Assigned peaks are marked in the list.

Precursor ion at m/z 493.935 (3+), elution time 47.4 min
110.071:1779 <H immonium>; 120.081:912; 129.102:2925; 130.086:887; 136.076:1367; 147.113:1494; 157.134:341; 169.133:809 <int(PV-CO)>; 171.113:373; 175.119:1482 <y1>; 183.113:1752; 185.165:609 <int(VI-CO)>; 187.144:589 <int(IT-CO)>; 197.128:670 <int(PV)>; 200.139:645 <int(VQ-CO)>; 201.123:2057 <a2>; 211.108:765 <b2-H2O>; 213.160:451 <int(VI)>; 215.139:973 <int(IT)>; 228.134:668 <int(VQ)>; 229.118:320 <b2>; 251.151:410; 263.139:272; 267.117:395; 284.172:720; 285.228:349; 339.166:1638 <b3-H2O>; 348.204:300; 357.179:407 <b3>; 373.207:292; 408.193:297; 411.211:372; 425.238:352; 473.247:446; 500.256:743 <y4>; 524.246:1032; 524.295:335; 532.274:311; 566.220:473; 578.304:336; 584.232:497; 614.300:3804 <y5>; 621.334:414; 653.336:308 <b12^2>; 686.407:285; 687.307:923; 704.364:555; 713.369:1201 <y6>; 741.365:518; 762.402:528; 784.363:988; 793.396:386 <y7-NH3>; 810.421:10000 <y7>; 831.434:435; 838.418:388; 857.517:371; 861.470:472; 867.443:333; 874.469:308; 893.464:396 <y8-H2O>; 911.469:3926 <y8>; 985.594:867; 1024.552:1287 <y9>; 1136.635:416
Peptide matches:
1. EVQVITPVNSTHR (99%)
Mods: none; Chemical formula: C63H106N20O21; Bonds covered: 9 of 12; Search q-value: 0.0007; Precursor neutral mass: 1478.783 Da

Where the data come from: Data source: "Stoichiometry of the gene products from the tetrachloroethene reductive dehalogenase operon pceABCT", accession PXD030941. Peptides were generated by digestion with trypsin. Mass spectrometer: Orbitrap Exploris 480.